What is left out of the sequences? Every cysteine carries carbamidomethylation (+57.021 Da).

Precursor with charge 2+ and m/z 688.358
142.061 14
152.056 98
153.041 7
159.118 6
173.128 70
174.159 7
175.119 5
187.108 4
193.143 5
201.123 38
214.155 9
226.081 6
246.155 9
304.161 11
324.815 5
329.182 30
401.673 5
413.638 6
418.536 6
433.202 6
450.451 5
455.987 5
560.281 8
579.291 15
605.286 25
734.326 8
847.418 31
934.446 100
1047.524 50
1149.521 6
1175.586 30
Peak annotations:
173.128: a2
175.119: y1
201.123: b2
304.161: y2
329.182: b3
433.202: y3
579.291: y10-H2O++
605.286: y5
734.326: y6
847.418: y7
934.446: y8
1047.524: y9
1175.586: y10
Peptide call: TVQLSLETAEER (confidence 99%)
Modifications: none
Elemental formula: C57H98N16O23
Organism: Caenorhabditis elegans
Order not shown by the fragments: T1-V2, T8-A9

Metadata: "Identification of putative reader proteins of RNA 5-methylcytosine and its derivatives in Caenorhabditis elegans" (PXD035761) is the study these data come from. Biological source: Caenorhabditis elegans. Experimental condition: material: whole worm lysate, RNA bait pulldown; time: gravid adult; medium: NGM plates with E. coli HB101. The proteins underwent trypsin digestion. MS used: Q Exactive. Where isotope peaks gave a fragment's charge, it was converted to its singly charged m/z.